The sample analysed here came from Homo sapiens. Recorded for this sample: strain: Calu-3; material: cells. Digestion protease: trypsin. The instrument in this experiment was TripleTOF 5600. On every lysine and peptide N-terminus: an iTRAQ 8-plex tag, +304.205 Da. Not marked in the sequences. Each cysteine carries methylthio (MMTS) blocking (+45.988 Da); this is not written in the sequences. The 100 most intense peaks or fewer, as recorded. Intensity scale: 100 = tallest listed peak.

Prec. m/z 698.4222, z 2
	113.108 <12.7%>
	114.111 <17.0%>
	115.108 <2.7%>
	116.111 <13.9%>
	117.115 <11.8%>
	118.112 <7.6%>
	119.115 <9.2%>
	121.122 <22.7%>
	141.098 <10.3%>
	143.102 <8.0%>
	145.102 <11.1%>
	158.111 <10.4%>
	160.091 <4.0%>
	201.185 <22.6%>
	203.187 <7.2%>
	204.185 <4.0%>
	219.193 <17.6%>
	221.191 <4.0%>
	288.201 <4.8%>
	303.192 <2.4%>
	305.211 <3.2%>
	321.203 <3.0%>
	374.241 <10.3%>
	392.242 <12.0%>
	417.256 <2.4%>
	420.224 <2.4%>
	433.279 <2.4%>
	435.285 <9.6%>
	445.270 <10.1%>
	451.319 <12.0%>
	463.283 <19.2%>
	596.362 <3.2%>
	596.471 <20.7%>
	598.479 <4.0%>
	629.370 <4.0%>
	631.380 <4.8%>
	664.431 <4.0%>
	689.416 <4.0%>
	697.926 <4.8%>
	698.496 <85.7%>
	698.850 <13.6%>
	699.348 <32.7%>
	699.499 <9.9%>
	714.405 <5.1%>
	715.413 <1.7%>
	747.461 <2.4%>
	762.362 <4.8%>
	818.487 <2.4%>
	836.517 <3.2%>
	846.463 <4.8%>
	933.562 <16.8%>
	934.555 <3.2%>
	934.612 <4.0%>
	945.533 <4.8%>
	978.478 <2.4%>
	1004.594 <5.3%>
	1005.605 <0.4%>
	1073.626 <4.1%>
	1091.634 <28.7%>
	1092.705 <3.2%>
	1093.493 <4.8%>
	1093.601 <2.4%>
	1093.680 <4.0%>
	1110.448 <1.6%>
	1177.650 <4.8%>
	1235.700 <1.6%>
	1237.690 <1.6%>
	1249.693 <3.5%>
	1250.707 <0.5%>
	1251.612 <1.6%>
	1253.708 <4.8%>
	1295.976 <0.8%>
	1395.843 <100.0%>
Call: SAPATGGVK, confident
PTMs: only the fixed ones
Precursor error: -3.2 ppm
Matched intensity: 45%
Cleavages seen: 6 of 8
Order not shown by the fragments: A4-T5
Assignments: 451.319 y1 +K, 664.431 y4 +GGV, 836.517 y6 +AT, 933.562 y7 +P, 392.242 b1 +S, 463.283 b2 +A, 846.463 b7, 945.533 b8 +V, 747.461 y5-H2O, 374.241 y5-H2O^2, 445.270 b2-H2O, 714.405 b5-H2O, 435.285 a2, 689.416 prec-H2O^2, 1395.843 prec, 305.211 whole tag, 113.108 tag reporter, 114.111 tag reporter, 115.108 tag reporter, 116.111 tag reporter, 117.115 tag reporter, 118.112 tag reporter, 119.115 tag reporter, 121.122 tag reporter, 715.413 b5-H2O isotope